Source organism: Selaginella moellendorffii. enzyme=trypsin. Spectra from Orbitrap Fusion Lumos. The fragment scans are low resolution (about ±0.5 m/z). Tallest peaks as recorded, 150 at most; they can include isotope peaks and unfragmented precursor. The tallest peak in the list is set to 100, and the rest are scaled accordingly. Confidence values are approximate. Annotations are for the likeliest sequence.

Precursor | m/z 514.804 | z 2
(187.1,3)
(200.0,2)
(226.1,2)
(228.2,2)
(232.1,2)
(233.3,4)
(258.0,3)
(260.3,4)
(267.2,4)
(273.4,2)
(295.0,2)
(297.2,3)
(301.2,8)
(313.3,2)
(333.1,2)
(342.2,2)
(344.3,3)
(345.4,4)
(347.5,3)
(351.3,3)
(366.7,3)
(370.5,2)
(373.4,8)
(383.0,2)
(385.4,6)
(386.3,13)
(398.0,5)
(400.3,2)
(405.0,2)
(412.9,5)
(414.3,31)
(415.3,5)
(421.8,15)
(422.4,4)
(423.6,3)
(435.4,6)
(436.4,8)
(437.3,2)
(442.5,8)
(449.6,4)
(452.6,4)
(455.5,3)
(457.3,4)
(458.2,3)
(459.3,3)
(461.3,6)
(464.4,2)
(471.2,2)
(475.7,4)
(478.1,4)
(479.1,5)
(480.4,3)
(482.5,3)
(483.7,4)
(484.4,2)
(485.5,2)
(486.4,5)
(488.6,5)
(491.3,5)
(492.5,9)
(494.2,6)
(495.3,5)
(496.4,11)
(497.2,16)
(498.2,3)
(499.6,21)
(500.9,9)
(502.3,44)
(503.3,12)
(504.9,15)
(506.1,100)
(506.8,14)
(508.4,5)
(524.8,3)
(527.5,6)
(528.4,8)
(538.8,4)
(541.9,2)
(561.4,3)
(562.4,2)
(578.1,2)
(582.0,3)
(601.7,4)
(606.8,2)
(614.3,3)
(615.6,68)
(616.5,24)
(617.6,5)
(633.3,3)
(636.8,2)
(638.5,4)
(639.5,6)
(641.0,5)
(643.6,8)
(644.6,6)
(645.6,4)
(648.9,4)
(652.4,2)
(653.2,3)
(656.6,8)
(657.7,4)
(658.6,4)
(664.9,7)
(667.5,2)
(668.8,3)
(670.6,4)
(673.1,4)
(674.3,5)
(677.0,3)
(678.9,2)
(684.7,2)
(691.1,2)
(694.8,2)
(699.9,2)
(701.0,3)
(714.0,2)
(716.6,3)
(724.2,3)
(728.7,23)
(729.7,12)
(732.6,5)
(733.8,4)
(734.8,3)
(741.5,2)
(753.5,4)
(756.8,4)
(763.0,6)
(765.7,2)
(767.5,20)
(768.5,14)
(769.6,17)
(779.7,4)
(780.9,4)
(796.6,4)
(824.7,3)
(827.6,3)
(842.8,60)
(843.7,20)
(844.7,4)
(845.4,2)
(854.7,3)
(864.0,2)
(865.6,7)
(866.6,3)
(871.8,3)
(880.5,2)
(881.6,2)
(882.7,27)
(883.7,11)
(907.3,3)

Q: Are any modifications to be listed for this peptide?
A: Modifications to report: none.

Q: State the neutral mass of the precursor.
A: Neutral mass = 2 × (m/z − 1.00728) = 1027.593 Da.

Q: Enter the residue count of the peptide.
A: The peptide has 9 residues.

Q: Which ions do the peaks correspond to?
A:
m/z 260.3: y(2)
m/z 373.4: y(3)
m/z 502.3: y(4)
m/z 615.6: y(5)
m/z 728.7: y(6)
m/z 842.8: y(7)
m/z 187.1: b(2)
m/z 301.2: b(3)
m/z 414.3: b(4)
m/z 527.5: b(5)
m/z 769.6: b(7)
m/z 882.7: b(8)
m/z 865.6: b(8)-NH3
m/z 506.1: precursor-H2O++
m/z 415.3: b(4) M+1
m/z 503.3: y(4) M+1
m/z 616.5: y(5) M+1
m/z 729.7: y(6) M+1
m/z 843.7: y(7) M+1
m/z 866.6: b(8)-NH3 M+1
m/z 883.7: b(8) M+1

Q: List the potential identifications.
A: {"GENLIELLK": "99%"}

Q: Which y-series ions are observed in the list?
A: y2, y3, y4, y5, y6 and y7.

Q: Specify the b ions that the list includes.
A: b2, b3, b4, b5, b7 and b8.

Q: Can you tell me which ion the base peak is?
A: The identity of the m/z 506.1 peak is precursor-H2O++: the whole peptide after loss of water.